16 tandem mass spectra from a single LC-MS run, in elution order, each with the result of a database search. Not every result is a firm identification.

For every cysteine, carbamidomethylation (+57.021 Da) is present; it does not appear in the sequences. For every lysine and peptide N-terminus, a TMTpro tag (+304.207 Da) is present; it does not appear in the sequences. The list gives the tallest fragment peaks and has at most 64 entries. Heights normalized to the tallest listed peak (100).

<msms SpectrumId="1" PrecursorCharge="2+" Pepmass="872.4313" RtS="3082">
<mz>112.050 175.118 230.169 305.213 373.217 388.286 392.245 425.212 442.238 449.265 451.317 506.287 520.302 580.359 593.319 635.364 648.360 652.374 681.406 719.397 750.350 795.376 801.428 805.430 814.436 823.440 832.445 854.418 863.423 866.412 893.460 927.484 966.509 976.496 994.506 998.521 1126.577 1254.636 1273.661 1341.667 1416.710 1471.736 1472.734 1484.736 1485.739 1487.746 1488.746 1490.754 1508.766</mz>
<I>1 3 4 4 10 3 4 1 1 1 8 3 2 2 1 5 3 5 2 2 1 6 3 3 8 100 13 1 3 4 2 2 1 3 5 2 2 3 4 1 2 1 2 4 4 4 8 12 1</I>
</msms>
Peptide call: SGAQASSTPLS(+79.97)PTR
Match probability: 0.99
Error: -2.5 ppm
Share of listed intensity explained: 60%
Residues the ladder does not order: P9-S11, P12-T13
Ions assigned: 175.118 [y1]; 305.213 [tag ion]; 373.217 [y3]; 392.245 [b1]; 442.238 [y4-H3PO4]; 449.265 [b2]; 520.302 [b3]; 648.360 [b4]; 652.374 [y6-H3PO4]; 719.397 [b5]; 750.350 [y6]; 823.440 [precursor-H3PO4++]; 863.423 [precursor-H2O++]; 893.460 [b7]; 927.484 [y9-H3PO4]; 966.509 [a8]; 976.496 [b8-H2O]; 994.506 [b8]; 998.521 [y10-H3PO4]; 1126.577 [y11-H3PO4]; 1254.636 [y13-H3PO4]; 1273.661 [b11-H3PO4]

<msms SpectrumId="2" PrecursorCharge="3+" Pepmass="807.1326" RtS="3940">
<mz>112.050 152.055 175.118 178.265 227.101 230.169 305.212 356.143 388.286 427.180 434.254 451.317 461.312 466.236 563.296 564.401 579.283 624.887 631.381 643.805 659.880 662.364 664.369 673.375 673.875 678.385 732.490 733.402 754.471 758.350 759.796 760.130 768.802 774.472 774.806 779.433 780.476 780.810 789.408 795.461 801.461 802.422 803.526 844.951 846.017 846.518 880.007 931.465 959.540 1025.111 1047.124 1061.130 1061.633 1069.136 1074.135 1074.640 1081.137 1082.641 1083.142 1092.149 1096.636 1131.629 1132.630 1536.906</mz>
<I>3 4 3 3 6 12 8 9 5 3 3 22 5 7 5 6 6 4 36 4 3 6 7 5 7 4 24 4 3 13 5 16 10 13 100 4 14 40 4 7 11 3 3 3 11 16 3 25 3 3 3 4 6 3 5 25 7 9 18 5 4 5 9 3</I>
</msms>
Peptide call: RTS(+79.97)PSKPSSAPALK
Match probability: 0.95
Error: -2.4 ppm
Share of listed intensity explained: 33%
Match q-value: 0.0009
Residues the ladder does not order: T2-S3, P4-K6, P7-S9, P11-A12
Ions assigned: 305.212 [tag ion]; 451.317 [y1]; 461.312 [b1]; 564.401 [y2]; 631.381 [b3-H3PO4]; 664.369 [b6-H2O++]; 673.375 [b6++]; 673.875 [b6++ isotope]; 732.490 [y4]; 774.472 [precursor-H3PO4+++]; 795.461 [b10-H3PO4++]; 801.461 [precursor-NH3+++]; 803.526 [y5]; 846.017 [y11++]; 846.518 [y11++ isotope]; 1074.640 [y8]

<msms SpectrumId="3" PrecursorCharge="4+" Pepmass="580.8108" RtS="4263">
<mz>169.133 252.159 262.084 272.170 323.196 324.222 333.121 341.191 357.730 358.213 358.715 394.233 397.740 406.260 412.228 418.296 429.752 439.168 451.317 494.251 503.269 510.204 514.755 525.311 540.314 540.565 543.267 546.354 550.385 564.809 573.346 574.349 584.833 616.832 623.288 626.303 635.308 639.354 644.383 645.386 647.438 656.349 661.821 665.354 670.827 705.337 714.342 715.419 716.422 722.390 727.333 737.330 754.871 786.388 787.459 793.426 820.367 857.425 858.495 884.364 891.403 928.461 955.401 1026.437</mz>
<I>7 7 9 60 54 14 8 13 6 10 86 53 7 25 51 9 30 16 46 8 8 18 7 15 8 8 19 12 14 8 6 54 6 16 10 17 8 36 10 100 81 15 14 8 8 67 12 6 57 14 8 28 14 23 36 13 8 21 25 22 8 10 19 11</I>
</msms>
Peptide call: RAT(+79.97)VSEGPSASVM(+15.99)PVK
Match probability: 0.60
Other contenders: RATVS(+79.97)EGPSASVM(+15.99)PVK (0.30)
Ions assigned, assuming the first: 324.222 [y3++]; 357.730 [b4-H3PO4++]; 397.740 [y4++]; 451.317 [y1]; 514.755 [b6++]; 543.267 [b7++]; 550.385 [y2]; 564.809 [precursor-CH4SO++++]; 626.303 [b9-H2O++]; 635.308 [b9++]; 647.438 [y3]; 661.821 [b10-H2O++]; 665.354 [b11-H3PO4++]; 670.827 [b10++]; 705.337 [b11-H2O++]; 714.342 [b11++]; 754.871 [b12-H2O++]

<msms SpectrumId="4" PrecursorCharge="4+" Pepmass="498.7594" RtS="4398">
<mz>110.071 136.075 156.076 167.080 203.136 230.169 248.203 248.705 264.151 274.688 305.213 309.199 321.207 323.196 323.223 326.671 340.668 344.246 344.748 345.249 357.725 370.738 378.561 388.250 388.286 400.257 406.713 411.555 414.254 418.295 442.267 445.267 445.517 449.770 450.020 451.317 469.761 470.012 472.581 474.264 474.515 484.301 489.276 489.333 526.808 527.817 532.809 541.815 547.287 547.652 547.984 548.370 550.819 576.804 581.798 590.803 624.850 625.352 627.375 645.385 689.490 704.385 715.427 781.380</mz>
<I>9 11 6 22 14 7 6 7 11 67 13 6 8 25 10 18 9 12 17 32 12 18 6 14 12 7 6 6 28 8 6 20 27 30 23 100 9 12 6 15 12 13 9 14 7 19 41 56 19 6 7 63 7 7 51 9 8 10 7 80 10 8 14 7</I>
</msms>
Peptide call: RLPS(+79.97)SPASPS(+79.97)PK
Match probability: 0.65
Other contenders: RLPSS(+79.97)PASPS(+79.97)PK (0.30)
Ions assigned, assuming the first: 274.688 [y2++]; 305.213 [tag ion]; 309.199 [y3-H3PO4++]; 357.725 [y4-H3PO4++]; 370.738 [b4-H3PO4++]; 406.713 [y4++]; 414.254 [b5-H3PO4++]; 451.317 [y1]; 474.264 [precursor-H3PO4++++]; 474.515 [precursor-H3PO4++++ isotope]; 541.815 [b8-H3PO4++]; 547.287 [b7++]; 548.370 [y2]; 581.798 [b8-H2O++]; 590.803 [b8++]

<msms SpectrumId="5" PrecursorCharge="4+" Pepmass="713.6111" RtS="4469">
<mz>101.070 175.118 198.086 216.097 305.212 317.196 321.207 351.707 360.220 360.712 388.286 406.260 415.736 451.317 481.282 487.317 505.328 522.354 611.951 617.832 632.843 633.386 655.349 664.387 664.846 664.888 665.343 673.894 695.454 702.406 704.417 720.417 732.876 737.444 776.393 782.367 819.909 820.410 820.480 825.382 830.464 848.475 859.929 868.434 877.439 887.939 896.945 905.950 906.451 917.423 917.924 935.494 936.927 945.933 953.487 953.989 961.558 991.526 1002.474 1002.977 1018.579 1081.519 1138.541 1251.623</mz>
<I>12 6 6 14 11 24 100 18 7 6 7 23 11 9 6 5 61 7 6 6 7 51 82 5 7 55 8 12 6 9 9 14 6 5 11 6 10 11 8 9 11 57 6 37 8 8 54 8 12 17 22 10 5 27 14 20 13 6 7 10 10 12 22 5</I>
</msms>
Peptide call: TVQSQIGPSSTESRPLGS(+79.97)PPNATR
Match probability: 0.85
Other contenders: TVQSQIGPSSTES(+79.97)RPLGSPPNATR (0.05)
Error: -1.6 ppm
Share of listed intensity explained: 62%
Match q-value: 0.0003
Residues the ladder does not order: P8-S9, S10-S18, P19-T23
Ions assigned, assuming the first: 101.070 [imm(Q)]; 175.118 [y1]; 198.086 [internal QS-H2O]; 216.097 [internal QS]; 305.212 [tag ion]; 406.260 [b1]; 487.317 [b2-H2O]; 505.328 [b2]; 611.951 [y17+++]; 617.832 [y12-H3PO4++]; 633.386 [b3]; 655.349 [y6]; 702.406 [b4-H2O]; 720.417 [b4]; 732.876 [y14-H3PO4++]; 776.393 [y15-H3PO4++]; 819.909 [y16-H3PO4++]; 820.410 [y16-H3PO4++ isotope]; 820.480 [a5]; 825.382 [y15++]; 830.464 [b5-H2O]; 848.475 [b5]; 868.434 [y17-H3PO4++]; 896.945 [y18-H3PO4++]; 917.423 [y17++]; 917.924 [y17++ isotope]; 936.927 [y18-H2O++]; 945.933 [y18++]; 953.487 [y19-H3PO4++]; 953.989 [y19-H3PO4++ isotope]; 961.558 [b6]; 991.526 [y10-H3PO4]; 1002.474 [y19++]; 1002.977 [y19++ isotope]; 1018.579 [b7]

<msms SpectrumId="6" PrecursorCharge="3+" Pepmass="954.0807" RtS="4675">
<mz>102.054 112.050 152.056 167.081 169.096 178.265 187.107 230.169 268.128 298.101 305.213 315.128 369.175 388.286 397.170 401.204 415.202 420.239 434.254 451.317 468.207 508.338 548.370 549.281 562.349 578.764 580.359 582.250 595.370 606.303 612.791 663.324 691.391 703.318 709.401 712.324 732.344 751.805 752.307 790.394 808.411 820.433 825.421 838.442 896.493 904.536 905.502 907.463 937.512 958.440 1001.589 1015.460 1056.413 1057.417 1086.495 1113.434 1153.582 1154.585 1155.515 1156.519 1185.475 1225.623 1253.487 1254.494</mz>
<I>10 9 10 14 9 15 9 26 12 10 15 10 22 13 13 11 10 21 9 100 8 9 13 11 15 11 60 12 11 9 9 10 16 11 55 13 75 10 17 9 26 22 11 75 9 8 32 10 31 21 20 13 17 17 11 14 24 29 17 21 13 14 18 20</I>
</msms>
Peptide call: DEGGS(+79.97)PEGAS(+79.97)PSTASEVEEEK
Match probability: 0.90
Other contenders: DEGGS(+79.97)PEGASPS(+79.97)TASEVEEEK (0.05)
Error: -1.1 ppm
Share of listed intensity explained: 59%
Residues the ladder does not order: S5-E7, A9-A14, S15-E16
Ions assigned, assuming the first: 102.054 [imm(E)]; 305.213 [tag ion]; 420.239 [b1]; 451.317 [y1]; 549.281 [b2]; 562.349 [y2-H2O]; 580.359 [y2]; 606.303 [b3]; 663.324 [b4]; 691.391 [y3-H2O]; 709.401 [y3]; 732.344 [b5-H3PO4]; 752.307 [y18+++]; 820.433 [y4-H2O]; 838.442 [y4]; 937.512 [y5]; 958.440 [b7-H3PO4]; 1015.460 [b8-H3PO4]; 1056.413 [b7]; 1057.417 [b7 isotope]; 1086.495 [b9-H3PO4]; 1113.434 [b8]; 1153.582 [y7]; 1154.585 [y7 isotope]; 1253.487 [b10-H3PO4]; 1254.494 [b10-H3PO4 isotope]

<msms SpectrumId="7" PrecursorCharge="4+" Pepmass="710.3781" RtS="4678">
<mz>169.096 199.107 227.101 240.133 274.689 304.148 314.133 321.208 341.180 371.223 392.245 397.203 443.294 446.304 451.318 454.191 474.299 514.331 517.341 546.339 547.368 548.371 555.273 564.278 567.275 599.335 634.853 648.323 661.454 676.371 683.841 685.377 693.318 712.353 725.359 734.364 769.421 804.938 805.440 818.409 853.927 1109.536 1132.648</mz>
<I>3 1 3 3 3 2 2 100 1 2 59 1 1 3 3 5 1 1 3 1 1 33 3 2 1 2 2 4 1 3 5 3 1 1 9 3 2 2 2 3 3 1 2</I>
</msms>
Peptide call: RAASAAGAS(+79.97)PAATPAAPESGTIPK
Match probability: 0.80
Other contenders: RAAS(+79.97)AAGASPAATPAAPESGTIPK (0.05)
Ions assigned, assuming the first: 240.133 [internal PAA]; 274.689 [y2++]; 314.133 [internal PES]; 341.180 [internal PAAT]; 451.318 [y1]; 548.371 [y2]; 555.273 [b9-H2O++]; 564.278 [b9++]; 599.335 [b11-H3PO4++]; 634.853 [b12-H3PO4++]; 648.323 [b11++]; 661.454 [y3]; 683.841 [b12++]; 685.377 [b13-H3PO4++]; 725.359 [b13-H2O++]; 734.364 [b13++]; 769.421 [b15-H3PO4++]; 804.938 [b16-H3PO4++]; 805.440 [b16-H3PO4++ isotope]; 818.409 [b15++]; 853.927 [b16++]; 1109.536 [b9-H2O]; 1132.648 [y8]

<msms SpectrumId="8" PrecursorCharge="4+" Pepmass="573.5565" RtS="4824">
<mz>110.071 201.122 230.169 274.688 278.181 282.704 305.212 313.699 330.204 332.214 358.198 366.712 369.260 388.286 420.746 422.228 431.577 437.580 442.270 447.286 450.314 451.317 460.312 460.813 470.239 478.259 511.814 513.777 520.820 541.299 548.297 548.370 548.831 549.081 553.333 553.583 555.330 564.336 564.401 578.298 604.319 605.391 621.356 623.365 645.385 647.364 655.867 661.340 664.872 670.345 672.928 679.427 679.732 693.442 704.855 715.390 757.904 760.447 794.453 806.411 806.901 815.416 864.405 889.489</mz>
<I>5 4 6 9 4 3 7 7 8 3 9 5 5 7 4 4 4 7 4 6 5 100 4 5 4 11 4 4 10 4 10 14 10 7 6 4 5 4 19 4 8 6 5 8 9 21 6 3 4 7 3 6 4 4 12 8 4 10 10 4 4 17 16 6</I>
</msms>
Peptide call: KSS(+79.97)FSNSADDIK
Match probability: 0.65
Other contenders: KS(+79.97)SFSNSADDIK (0.35)
Ions assigned, assuming the first: 282.704 [y2++]; 305.212 [tag ion]; 369.260 [b1++]; 447.286 [b3-H3PO4++]; 451.317 [y1]; 520.820 [b4-H3PO4++]; 564.336 [b5-H3PO4++]; 564.401 [y2]; 604.319 [b5-H2O++]; 621.356 [b6-H3PO4++]; 661.340 [b6-H2O++]; 664.872 [b7-H3PO4++]; 670.345 [b6++]; 679.427 [y3]; 704.855 [b7-H2O++]; 757.904 [b9-H3PO4++]; 794.453 [y4]; 815.416 [b10-H3PO4++]; 864.405 [b10++]

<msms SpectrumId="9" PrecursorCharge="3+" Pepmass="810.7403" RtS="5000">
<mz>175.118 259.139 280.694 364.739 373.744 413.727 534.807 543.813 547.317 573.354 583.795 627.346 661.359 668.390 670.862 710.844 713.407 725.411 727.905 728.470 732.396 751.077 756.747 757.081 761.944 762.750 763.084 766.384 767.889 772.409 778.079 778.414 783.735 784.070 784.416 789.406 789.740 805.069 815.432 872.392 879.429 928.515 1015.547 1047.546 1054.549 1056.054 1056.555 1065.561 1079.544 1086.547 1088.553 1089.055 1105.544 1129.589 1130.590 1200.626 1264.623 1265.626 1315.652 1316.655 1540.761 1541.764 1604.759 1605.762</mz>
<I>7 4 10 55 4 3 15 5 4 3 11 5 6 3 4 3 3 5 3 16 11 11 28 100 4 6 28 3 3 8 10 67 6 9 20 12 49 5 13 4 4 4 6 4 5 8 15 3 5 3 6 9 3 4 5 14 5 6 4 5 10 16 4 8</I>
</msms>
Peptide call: VRVS(+79.97)PQDANSLM(+15.99)ANGTLTR
Match probability: 0.98
Error: -2.8 ppm
Share of listed intensity explained: 41%
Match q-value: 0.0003
Residues the ladder does not order: V1-R2, V3-S4, P5-D7, A8-N9, S10-L11, G15-T18
Ions assigned: 175.118 [y1]; 259.139 [y2-NH3]; 280.694 [b2++]; 364.739 [b4-H3PO4++]; 413.727 [b4++]; 534.807 [b7-H3PO4++]; 547.317 [y5]; 583.795 [b7++]; 627.346 [b9-H3PO4++]; 661.359 [y6]; 670.862 [b10-H3PO4++]; 710.844 [b10-H2O++]; 728.470 [b4-H3PO4]; 732.396 [y7]; 778.079 [precursor-H3PO4+++]; 789.406 [precursor-CH4SO+++]; 805.069 [precursor-NH3+++]; 815.432 [y8-CH4SO]; 879.429 [y8]; 928.515 [y9-CH4SO]; 1015.547 [y10-CH4SO]; 1079.544 [y10]; 1129.589 [y11-CH4SO]; 1130.590 [y11-CH4SO isotope]; 1200.626 [y12-CH4SO]; 1264.623 [y12]; 1265.626 [y12 isotope]; 1315.652 [y13-CH4SO]; 1316.655 [y13-CH4SO isotope]; 1540.761 [y15-CH4SO]; 1541.764 [y15-CH4SO isotope]; 1604.759 [y15]; 1605.762 [y15 isotope]

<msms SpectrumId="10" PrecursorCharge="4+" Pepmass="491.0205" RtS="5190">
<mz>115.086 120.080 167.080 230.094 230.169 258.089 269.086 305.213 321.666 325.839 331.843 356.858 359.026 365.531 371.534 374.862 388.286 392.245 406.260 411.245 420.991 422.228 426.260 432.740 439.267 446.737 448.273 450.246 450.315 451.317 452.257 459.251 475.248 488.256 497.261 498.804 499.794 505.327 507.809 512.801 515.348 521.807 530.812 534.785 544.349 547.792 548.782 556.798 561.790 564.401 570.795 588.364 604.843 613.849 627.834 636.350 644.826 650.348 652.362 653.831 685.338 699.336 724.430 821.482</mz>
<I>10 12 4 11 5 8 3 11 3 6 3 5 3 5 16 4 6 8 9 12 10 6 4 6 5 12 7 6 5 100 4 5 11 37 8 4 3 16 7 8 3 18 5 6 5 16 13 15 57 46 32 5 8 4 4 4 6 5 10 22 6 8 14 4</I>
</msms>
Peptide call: RT(+79.97)IHTFPCLK
Match probability: 0.98
Error: -4.4 ppm
Share of listed intensity explained: 57%
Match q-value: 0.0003
Residues the ladder does not order: R1-T2, I3-H4
Ions assigned: 120.080 [imm(F)]; 230.094 [internal PC-CO]; 258.089 [internal PC]; 305.213 [tag ion]; 321.666 [b2++]; 331.843 [b5+++]; 411.245 [y4++]; 446.737 [b4++]; 448.273 [b5-H3PO4++]; 451.317 [y1]; 488.256 [b5-H2O++]; 497.261 [b5++]; 521.807 [b6-H3PO4++]; 544.349 [b2-H3PO4]; 561.790 [b6-H2O++]; 564.401 [y2]; 570.795 [b6++]; 650.348 [b8-H3PO4++]; 699.336 [b8++]; 724.430 [y3]; 821.482 [y4]

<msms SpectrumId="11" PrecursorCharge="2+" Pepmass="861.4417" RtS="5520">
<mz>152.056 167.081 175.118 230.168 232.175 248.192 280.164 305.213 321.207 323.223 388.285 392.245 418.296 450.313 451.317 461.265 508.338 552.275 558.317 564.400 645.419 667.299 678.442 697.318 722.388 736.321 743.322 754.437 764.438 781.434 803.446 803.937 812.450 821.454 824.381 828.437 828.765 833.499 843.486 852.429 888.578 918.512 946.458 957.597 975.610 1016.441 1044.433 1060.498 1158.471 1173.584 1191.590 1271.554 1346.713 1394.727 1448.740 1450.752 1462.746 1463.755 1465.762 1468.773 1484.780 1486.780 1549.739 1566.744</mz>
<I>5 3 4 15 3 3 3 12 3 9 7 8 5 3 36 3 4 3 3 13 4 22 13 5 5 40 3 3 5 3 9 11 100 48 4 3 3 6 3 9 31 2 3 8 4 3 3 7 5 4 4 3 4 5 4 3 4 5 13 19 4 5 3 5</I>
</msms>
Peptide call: SCDS(+79.97)PLNLK
Match probability: 0.99
Error: -1.6 ppm
Share of listed intensity explained: 54%
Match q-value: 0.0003
Residues the ladder does not order: P5-L6
Ions assigned: 305.213 [tag ion]; 392.245 [b1]; 451.317 [y1]; 552.275 [b2]; 564.400 [y2]; 667.299 [b3]; 678.442 [y3]; 736.321 [b4-H3PO4]; 812.450 [precursor-H3PO4++]; 852.429 [precursor-H2O++]; 888.578 [y5]; 946.458 [b6-H3PO4]; 957.597 [y6-H3PO4]; 1016.441 [a6]; 1044.433 [b6]; 1060.498 [b7-H3PO4]; 1158.471 [b7]; 1173.584 [b8-H3PO4]; 1271.554 [b8]

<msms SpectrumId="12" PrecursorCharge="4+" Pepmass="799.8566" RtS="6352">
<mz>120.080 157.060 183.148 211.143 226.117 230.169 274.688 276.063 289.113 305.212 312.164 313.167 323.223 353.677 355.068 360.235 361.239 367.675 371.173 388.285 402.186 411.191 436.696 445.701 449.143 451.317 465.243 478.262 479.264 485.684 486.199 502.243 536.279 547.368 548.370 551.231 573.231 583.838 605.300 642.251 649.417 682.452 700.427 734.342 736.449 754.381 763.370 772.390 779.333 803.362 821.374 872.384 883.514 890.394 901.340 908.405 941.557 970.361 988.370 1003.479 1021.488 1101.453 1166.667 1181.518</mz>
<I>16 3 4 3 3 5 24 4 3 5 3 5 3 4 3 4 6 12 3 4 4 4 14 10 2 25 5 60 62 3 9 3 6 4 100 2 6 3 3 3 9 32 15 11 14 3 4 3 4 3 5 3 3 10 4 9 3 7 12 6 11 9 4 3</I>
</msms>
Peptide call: CAS(+79.97)ESSICSSNSPLCDSSFSTPK
Match probability: 0.98
Error: -2.6 ppm
Share of listed intensity explained: 49%
Residues the ladder does not order: S3-S18
Ions assigned: 120.080 [imm(F)]; 183.148 [internal PL-CO]; 211.143 [internal PL]; 274.688 [y2++]; 276.063 [internal CD]; 289.113 [internal SSN]; 305.212 [tag ion]; 371.173 [internal PLC]; 449.143 [internal CSSN]; 451.317 [y1]; 465.243 [b1]; 486.199 [internal PLCD]; 536.279 [b2]; 548.370 [y2]; 573.231 [internal PLCDS]; 605.300 [b3-H3PO4]; 649.417 [y3]; 734.342 [b4-H3PO4]; 736.449 [y4]; 763.370 [y11-NH3++]; 821.374 [b5-H3PO4]; 883.514 [y5]; 901.340 [b5-H2O]; 908.405 [b6-H3PO4]; 988.370 [b6-H2O]; 1021.488 [b7-H3PO4]; 1101.453 [b7-H2O]; 1181.518 [b8-H3PO4]

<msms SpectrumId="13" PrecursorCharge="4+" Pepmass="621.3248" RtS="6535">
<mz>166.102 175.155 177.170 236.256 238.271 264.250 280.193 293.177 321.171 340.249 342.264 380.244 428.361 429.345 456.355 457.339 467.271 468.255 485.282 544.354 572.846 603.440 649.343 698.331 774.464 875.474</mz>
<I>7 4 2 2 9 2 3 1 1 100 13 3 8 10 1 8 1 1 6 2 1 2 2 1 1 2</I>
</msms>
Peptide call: QLEEALVPGYHS(+79.97)PPEK
Match probability: 0.55
Other contenders: EAGSNENDDQNLGAKRR (0.10)
Ions assigned, assuming the first: 649.343 [y9-H3PO4++]; 698.331 [y9++]; 774.464 [y4]; 875.474 [b5]

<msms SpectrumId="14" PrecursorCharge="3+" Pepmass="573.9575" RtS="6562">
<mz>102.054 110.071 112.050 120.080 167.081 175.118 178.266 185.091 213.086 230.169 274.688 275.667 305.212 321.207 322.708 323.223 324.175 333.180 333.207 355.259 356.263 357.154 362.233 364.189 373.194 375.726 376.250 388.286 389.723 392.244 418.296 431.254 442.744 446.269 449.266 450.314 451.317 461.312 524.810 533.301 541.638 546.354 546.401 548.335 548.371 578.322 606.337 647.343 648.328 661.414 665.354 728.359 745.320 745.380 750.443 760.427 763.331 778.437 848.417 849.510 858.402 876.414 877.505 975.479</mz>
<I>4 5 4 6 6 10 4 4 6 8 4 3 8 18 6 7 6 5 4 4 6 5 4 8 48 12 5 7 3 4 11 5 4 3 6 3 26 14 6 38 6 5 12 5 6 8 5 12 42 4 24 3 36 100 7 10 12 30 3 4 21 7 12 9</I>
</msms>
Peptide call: GS(+79.97)FSLVPDSTVAR
Match probability: 0.80
Ions assigned: 120.080 [imm(F)]; 175.118 [y1]; 185.091 [internal PD-CO]; 213.086 [internal PD]; 305.212 [tag ion]; 362.233 [b1]; 364.189 [y7-H2O++]; 373.194 [y7++]; 431.254 [b2-H3PO4]; 446.269 [y4]; 533.301 [y5]; 578.322 [b3-H3PO4]; 648.328 [y6]; 665.354 [b4-H3PO4]; 728.359 [y7-NH3]; 745.320 [b4-H2O]; 745.380 [y7]; 763.331 [b4]; 778.437 [b5-H3PO4]; 848.417 [a5]; 858.402 [b5-H2O]; 876.414 [b5]; 877.505 [b6-H3PO4]; 975.479 [b6]

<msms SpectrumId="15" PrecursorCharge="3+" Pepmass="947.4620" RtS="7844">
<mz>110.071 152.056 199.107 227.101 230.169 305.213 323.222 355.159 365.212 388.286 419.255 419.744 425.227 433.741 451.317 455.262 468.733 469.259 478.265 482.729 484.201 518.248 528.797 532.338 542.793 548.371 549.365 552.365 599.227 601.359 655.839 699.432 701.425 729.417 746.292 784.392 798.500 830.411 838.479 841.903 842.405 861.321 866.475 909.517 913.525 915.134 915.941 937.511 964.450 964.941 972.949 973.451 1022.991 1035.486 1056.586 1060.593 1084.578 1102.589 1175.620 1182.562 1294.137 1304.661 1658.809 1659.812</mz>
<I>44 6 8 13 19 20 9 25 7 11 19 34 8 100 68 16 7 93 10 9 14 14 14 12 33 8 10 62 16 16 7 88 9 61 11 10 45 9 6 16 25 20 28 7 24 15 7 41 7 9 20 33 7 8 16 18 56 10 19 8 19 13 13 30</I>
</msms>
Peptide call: NLS(+79.97)QHAFPEQEDFDVFTK
Match probability: 0.99
Error: -2.6 ppm
Share of listed intensity explained: 78%
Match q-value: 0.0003
Residues the ladder does not order: S3-H5, P8-Q10
Ions assigned: 110.071 [imm(H)]; 199.107 [internal PE-CO]; 227.101 [internal PE]; 305.213 [tag ion]; 355.159 [internal PEQ]; 419.255 [b1]; 433.741 [b5-H3PO4++]; 451.317 [y1]; 469.259 [b6-H3PO4++]; 482.729 [b5++]; 484.201 [internal PEQE]; 518.248 [b6++]; 532.338 [b2]; 542.793 [b7-H3PO4++]; 552.365 [y2]; 599.227 [internal PEQED]; 601.359 [b3-H3PO4]; 655.839 [b9-H3PO4++]; 699.432 [y3]; 729.417 [b4-H3PO4]; 746.292 [internal PEQEDF]; 784.392 [b11-H3PO4++]; 798.500 [y4]; 841.903 [b12-H3PO4++]; 842.405 [b12-H3PO4++ isotope]; 866.475 [b5-H3PO4]; 913.525 [y5]; 937.511 [b6-H3PO4]; 964.450 [b5]; 972.949 [b14-H3PO4++]; 973.451 [b14-H3PO4++ isotope]; 1035.486 [b6]; 1060.593 [y6]; 1084.578 [b7-H3PO4]; 1175.620 [y7]; 1182.562 [b7]; 1304.661 [y8]; 1658.809 [y11]

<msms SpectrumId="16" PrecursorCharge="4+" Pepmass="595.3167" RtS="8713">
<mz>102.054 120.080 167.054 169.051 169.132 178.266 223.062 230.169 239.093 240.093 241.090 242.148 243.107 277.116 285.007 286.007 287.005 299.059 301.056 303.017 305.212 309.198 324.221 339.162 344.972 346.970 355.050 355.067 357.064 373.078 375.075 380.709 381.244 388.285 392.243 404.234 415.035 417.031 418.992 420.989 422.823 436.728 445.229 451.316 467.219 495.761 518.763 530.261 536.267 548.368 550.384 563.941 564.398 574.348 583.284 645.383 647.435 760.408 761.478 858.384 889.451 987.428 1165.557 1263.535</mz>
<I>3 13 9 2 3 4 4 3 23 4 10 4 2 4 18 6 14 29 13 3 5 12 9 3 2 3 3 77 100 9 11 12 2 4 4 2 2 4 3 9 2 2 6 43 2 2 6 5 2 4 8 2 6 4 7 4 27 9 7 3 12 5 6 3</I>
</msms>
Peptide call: SLS(+79.97)ADEFEILQNPVK
Match probability: 0.95
Error: -2.1 ppm
Share of listed intensity explained: 26%
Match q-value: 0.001
Residues the ladder does not order: L2-D5, F7-E8, I9-Q11
Ions assigned: 102.054 [imm(E)]; 120.080 [imm(F)]; 305.212 [tag ion]; 324.221 [y3++]; 381.244 [y4++]; 392.243 [b1]; 451.316 [y1]; 550.384 [y2]; 574.348 [b3-H3PO4]; 645.383 [b4-H3PO4]; 647.435 [y3]; 760.408 [b5-H3PO4]; 761.478 [y4]; 858.384 [b5]; 889.451 [b6-H3PO4]; 987.428 [b6]; 1165.557 [b8-H3PO4]; 1263.535 [b8]

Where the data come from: Sample conditions: fraction: 1. Proteins were proteolysed with trypsin. How were the ions fragmented? By HCD.